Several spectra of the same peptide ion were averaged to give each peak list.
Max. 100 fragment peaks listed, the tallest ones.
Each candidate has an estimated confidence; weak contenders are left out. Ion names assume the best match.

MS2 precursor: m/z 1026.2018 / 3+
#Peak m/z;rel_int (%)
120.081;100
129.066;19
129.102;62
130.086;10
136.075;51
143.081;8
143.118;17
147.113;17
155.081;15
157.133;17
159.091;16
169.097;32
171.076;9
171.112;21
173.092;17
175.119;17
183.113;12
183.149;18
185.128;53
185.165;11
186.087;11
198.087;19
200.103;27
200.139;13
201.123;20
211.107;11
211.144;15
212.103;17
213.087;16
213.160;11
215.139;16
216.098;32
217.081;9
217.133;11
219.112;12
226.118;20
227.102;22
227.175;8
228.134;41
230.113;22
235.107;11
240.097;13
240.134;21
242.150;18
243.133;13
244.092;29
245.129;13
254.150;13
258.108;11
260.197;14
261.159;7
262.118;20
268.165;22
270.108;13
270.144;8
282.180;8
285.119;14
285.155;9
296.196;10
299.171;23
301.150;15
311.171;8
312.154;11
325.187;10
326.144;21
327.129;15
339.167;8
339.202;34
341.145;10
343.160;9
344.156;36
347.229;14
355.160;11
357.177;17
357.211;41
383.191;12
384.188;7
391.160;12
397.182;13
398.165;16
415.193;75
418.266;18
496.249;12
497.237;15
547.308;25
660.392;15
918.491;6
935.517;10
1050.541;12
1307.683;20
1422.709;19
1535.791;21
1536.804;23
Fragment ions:
| m/z | ion |
|---|---|
| 120.081 | imm. F |
| 129.102 | y1-H2O |
| 130.086 | y1-NH3 |
| 147.113 | y1 |
| 201.123 | a2 |
| 211.107 | b2-H2O |
| 260.197 | y2 |
| 299.171 | int. QAV |
| 301.150 | int. TQA |
| 326.144 | int. NTQ-H2O |
| 344.156 | int. NTQ |
| 347.229 | y3 |
| 357.177 | int. LDQ |
| 391.160 | int. DQF |
| 415.193 | int. NTQA |
| 418.266 | y4 |
| 547.308 | y5 |
| 660.392 | y6 |
| 918.491 | y8-NH3 |
| 935.517 | y8 |
| 1050.541 | y9 |
| 1307.683 | y12 |
| 1422.709 | y13 |
| 1535.791 | y14 |
| 1536.804 | y14 M+1 |
Best candidate: DLRTGVETRNTQAVLDGSLDQFIEASLK
Conf.: fairly confident, 90%
PTMs: none; Theoretical neutral mass: 3075.5837 Da; Intensity explained: 35%; Backbone bonds with an ion: 11 of 27; Taxon: Escherichia coli

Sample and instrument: Organism(s): Escherichia coli. These are HCD spectra.